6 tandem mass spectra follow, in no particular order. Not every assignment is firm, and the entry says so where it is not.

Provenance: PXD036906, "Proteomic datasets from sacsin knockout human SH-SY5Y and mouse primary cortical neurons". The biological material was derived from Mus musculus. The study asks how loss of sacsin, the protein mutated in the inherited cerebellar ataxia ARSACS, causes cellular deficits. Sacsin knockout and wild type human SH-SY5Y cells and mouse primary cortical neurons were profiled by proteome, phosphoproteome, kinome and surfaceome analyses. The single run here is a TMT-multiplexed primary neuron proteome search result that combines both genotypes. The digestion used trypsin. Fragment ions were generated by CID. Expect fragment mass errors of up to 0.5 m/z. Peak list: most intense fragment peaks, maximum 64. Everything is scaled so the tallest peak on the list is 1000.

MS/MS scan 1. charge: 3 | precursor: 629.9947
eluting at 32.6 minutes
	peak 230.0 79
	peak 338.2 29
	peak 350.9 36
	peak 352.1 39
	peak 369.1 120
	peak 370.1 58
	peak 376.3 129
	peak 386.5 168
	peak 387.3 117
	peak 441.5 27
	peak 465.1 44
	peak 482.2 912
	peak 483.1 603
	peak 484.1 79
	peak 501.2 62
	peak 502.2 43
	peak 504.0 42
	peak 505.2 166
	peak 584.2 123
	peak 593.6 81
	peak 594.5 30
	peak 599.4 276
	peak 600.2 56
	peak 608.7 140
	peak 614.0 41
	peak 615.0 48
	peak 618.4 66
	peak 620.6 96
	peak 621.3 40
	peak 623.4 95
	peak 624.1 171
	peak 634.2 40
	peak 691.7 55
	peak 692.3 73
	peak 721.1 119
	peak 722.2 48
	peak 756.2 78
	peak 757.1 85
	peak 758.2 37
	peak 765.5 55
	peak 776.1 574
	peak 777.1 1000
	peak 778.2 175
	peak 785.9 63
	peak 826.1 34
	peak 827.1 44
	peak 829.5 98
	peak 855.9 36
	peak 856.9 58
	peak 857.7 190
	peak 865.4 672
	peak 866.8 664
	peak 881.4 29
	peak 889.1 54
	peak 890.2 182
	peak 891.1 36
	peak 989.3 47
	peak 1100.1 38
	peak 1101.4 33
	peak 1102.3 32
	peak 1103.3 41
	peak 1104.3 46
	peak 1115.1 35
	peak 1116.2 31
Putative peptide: [TMT6plex]-SALRDAYC[Carbamidomethyl]SEEK[TMT6plex] with an M+1 precursor
How sure: 99%
Bonds covered: 8 of 11 | From protein: Microtubule-associated protein 1B (Map1b, P14873) | Organism: Mus musculus
Peaks accounted for:
  777.1 y11-H2O++
  386.5 b5++
  505.2 y2
  376.3 y1
  584.2 b8++
  721.1 y4
  756.2 b11++
  785.9 y11++
  501.2 b3
  722.2 y4 M+1
  634.2 y3
  881.4 y5

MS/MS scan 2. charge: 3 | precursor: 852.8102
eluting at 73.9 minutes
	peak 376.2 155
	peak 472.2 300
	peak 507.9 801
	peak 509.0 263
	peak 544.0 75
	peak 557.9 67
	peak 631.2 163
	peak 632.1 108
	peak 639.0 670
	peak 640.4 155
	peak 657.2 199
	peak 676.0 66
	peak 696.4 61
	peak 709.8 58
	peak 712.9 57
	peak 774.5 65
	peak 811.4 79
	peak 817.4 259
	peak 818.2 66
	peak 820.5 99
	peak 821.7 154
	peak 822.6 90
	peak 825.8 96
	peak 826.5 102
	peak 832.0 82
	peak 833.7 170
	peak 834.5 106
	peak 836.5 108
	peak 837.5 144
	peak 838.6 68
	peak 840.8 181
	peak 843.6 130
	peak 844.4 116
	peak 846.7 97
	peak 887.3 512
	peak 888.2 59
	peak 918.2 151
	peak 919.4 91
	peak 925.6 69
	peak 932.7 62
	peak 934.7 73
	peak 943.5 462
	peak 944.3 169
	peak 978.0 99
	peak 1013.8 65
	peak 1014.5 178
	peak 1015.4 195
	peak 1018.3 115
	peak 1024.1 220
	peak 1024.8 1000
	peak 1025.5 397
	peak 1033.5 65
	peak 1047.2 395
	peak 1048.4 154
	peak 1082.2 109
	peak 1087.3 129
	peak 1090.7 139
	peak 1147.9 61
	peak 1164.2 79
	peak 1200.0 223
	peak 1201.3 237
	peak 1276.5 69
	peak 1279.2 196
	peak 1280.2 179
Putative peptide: [TMT6plex]-YDPATNSWDYVAPLK[TMT6plex]K[TMT6plex] with an M+1 precursor
How sure: 99%
Bonds covered: 8 of 15 | From protein: Kelch-like protein 22 (Klhl22, Q99JN2) | Organism: Mus musculus
Peaks accounted for:
  1024.8 y14++
  507.9 b2 or y5++
  639.0 y7++
  943.5 y4
  472.2 y4++
  1279.2 b9
  1280.2 b9 M+1
  1014.5 y5
  944.3 y4 M+1
  631.2 b9-H2O++
  376.2 y1
  640.4 b9++
  1090.7 b15++
  1082.2 y15++
  1164.2 b8
  1276.5 y7
  676.0 b4
  696.4 y8++

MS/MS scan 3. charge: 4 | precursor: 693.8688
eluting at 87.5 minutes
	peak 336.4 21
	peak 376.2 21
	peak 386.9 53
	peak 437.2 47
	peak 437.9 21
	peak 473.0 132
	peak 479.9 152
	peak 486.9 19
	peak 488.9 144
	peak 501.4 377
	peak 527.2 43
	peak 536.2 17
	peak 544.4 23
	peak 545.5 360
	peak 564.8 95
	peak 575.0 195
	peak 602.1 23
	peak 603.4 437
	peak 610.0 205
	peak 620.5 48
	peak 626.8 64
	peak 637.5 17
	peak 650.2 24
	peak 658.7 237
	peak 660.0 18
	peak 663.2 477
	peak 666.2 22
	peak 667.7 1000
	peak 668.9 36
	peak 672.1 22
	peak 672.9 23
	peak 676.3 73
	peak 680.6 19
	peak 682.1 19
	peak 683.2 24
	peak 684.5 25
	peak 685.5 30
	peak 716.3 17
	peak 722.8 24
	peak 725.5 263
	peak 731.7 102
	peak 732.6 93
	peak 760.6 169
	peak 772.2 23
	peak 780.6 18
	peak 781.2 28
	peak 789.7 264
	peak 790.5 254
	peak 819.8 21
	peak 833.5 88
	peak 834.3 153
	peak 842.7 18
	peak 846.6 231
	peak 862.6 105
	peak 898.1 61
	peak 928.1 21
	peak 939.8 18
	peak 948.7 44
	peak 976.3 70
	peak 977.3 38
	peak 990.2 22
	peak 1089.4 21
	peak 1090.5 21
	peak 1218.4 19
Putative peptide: [TMT6plex]-LSATSTWLEDEGFGATTVM[Carbamidomethyl]LK[TMT6plex]
How sure: 30%
Other possibilities: other - 70%
Peaks accounted for:
  667.7 b10++
  501.4 b3
  545.5 b8++
  610.0 b9++
  760.6 b12++
  834.3 b13++
  862.6 b14++
  731.7 b11++
  976.3 b7
  898.1 b15++
  977.3 b7 M+1
  722.8 b11-H2O++
  602.1 b4
  376.2 y1

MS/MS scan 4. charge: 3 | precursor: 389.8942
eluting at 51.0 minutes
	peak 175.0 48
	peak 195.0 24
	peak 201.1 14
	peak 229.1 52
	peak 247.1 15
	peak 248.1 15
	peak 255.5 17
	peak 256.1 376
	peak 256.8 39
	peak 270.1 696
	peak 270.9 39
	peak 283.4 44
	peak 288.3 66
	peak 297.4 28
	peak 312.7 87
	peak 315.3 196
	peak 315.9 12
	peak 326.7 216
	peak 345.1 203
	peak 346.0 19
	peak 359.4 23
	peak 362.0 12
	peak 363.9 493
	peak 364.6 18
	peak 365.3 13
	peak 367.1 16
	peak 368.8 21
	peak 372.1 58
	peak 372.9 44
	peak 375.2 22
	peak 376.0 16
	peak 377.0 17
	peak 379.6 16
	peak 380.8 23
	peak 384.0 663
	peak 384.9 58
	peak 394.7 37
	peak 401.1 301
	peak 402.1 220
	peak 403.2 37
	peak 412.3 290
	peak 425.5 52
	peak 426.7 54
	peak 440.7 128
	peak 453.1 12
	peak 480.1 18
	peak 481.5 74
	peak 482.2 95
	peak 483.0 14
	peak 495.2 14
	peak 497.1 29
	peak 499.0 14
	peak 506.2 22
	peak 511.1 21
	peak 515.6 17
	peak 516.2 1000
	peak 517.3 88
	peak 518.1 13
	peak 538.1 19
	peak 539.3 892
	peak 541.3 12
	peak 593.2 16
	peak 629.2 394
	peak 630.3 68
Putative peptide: [TMT6plex]-N[Deamidated]GHIDIIR
How sure: 99%
Bonds covered: 7 of 7 | From protein: Caskin-1 (Caskin1, Q6P9K8) | Organism: Mus musculus
Peaks accounted for:
  516.2 y4
  539.3 b3
  270.1 y2-H2O or b3++
  629.2 y5
  256.1 y6+++
  401.1 y3
  412.3 y7++
  326.7 b4++
  345.1 b1
  315.3 y5++
  440.7 b6++
  517.3 y4 M+1
  630.3 y5 M+1
  288.3 y2
  175.0 y1
  511.1 a3

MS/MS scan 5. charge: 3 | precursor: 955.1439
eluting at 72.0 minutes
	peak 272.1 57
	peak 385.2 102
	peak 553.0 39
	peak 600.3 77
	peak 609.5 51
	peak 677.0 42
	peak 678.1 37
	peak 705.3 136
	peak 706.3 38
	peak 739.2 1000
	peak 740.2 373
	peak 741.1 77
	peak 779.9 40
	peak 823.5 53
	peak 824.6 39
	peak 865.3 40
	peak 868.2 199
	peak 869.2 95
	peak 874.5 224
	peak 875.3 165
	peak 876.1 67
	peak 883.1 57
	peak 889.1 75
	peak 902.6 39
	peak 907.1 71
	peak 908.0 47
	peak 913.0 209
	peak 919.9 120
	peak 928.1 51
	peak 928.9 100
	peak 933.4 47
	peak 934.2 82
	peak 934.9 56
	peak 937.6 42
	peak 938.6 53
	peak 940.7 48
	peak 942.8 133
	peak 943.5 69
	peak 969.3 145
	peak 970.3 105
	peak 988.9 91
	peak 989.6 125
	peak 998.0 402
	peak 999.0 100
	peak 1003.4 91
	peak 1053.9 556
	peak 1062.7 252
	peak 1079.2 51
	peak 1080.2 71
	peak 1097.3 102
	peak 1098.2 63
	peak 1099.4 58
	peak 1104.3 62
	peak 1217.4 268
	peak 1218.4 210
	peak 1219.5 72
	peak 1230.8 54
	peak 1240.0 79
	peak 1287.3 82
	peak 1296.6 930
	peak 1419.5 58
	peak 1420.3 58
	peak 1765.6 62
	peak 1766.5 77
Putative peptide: [TMT6plex]-AMSSVGIQTISDC[Carbamidomethyl]SVQTEPEQLPR with an M+1 precursor
How sure: 99%
Bonds covered: 12 of 23 | From protein: Protein bassoon (Bsn, O88737) | Organism: Mus musculus
Peaks accounted for:
  739.2 y6
  1296.6 b22++
  1053.9 b18-H2O++ or b18-NH3++
  998.0 b17++
  740.2 y6 M+1
  1217.4 b10
  1062.7 b18++
  874.5 b15-H2O++
  1218.4 b10 M+1
  868.2 y7
  969.3 y8
  705.3 b5
  970.3 y8 M+1
  1097.3 y9
  385.2 y3
  869.2 y7 M+1
  1003.4 b8
  988.9 b17-H2O++
  1766.5 b15 M+1
  1098.2 y9 M+1
  1104.3 b9
  1765.6 b15
  1419.5 b12
  1420.3 b12 M+1
  272.1 y2
  823.5 y14++
  779.9 y13++
  706.3 b5 M+1

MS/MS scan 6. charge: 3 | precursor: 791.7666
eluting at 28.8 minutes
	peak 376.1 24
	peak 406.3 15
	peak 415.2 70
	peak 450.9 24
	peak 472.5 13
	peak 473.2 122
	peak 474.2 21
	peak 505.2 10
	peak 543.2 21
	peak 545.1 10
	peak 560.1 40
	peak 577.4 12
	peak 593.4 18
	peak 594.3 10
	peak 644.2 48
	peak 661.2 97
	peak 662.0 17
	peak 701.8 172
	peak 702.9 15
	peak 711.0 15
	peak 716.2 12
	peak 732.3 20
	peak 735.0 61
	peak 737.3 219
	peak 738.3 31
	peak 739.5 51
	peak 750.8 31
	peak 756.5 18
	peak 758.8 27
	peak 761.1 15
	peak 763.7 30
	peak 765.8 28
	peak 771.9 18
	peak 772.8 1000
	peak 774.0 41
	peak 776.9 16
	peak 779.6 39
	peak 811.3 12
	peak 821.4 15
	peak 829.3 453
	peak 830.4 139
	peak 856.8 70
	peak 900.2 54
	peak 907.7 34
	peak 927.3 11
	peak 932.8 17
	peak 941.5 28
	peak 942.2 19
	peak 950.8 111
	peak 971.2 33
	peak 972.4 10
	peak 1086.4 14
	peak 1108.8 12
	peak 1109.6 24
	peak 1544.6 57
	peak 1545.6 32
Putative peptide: [TMT6plex]-K[TMT6plex]EGD[Dehydrated]GSATTDAAPATSPK[TMT6plex]
How sure: 40%
Other possibilities: [TMT6plex]-K[TMT6plex]EGDGS[Dehydrated]ATTDAAPATSPK[TMT6plex] - 25%; [TMT6plex]-K[TMT6plex]E[Dehydrated]GDGSATTDAAPATSPK[TMT6plex] - 10%; [TMT6plex]-K[TMT6plex]EGDGSAT[Dehydrated]TDAAPATSPK[TMT6plex] - 10%; other - 15%
The fragments leave the site open.
From protein: Neuromodulin (Gap43, P06837) | Organism: Mus musculus
Peaks accounted for under the best match:
  772.8 b12++
  829.3 y6
  737.3 b11++
  701.8 b10++
  830.4 y6 M+1
  473.2 y2
  950.8 b16++
  661.2 y4
  856.8 b14++
  415.2 y6++
  1544.6 b12
  900.2 y7
  560.1 y3
  1545.6 b12 M+1
  763.7 b12-H2O++
  376.1 y1
  474.2 y2 M+1
  732.3 y5
  662.0 y4 M+1
  1086.4 y9
  927.3 b5